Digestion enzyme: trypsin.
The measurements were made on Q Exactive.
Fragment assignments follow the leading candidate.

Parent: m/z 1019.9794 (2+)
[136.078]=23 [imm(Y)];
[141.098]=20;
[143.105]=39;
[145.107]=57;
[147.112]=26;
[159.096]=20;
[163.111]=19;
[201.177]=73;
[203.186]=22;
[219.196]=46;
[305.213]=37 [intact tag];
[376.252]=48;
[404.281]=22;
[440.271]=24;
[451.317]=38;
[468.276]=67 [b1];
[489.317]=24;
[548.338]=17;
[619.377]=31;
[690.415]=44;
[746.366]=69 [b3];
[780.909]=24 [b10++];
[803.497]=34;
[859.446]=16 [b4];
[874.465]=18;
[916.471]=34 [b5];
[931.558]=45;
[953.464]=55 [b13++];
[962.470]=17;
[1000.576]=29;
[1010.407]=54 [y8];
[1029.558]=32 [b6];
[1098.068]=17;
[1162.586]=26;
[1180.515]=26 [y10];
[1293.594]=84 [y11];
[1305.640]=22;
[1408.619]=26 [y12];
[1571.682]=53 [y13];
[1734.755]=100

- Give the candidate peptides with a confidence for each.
  [iTRAQ8plex]-YYDLGLPYRDETDD, probability 99%

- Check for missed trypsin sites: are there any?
  1 missed: after R9.

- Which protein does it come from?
  Isocitrate dehydrogenase [NADP] (LaICDH1;2, Q7Y0W8, Lupinus albus), residues 43 to 56 (not unique: other genes encoding it, 6).